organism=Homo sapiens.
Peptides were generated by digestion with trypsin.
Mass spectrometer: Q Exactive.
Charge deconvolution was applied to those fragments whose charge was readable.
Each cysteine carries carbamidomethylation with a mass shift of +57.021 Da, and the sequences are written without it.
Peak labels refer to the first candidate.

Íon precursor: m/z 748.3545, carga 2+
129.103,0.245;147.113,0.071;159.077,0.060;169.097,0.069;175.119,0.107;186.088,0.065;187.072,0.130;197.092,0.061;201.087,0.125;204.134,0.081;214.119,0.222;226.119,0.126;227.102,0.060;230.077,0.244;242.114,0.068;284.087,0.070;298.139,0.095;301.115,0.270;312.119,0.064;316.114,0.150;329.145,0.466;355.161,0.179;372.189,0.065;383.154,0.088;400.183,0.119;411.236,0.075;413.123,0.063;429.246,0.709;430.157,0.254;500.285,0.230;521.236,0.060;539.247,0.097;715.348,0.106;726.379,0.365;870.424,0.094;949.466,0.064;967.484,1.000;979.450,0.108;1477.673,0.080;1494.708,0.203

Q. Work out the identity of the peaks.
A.
y1+: 147.113
y2+: 204.134
y4+: 429.246
y5+: 500.285
y7+: 726.379
y9+: 870.424
y10+: 967.484
b2+: 214.119
b3+: 329.145
b4+: 400.183
y1-H2O+: 129.103
y4-H2O+: 411.236
y10-H2O+: 949.466
b2-NH3+: 197.092
b3-NH3+: 312.119
b4-NH3+: 383.154
a4+: 372.189
int(DA-CO): 159.077
int(AP): 169.097
int(QG): 186.088
int(DA): 187.072
int(AE): 201.087
int(PQ): 226.119
int(EP): 227.102
int(ND): 230.077
int(PGS): 242.114
int(AEP): 298.139
int(NDA): 301.115
int(DAE): 316.114
int(AEPG): 355.161
int(NDAE): 430.157
int(PGSPEA): 539.247

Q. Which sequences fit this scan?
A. VNDAEPGSPEAPQGK
Estimated probability: 99%
Next best: -

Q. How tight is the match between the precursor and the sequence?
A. Taking 748.3548 as the calculated m/z, the error equals -0.4 ppm.

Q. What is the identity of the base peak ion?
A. That's y10+ at m/z 967.484, in other words the last 10 residues (PGSPEAPQGK), charge 1+.

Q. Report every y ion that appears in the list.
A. y1, y2, y4, y5, y7, y9 and y10.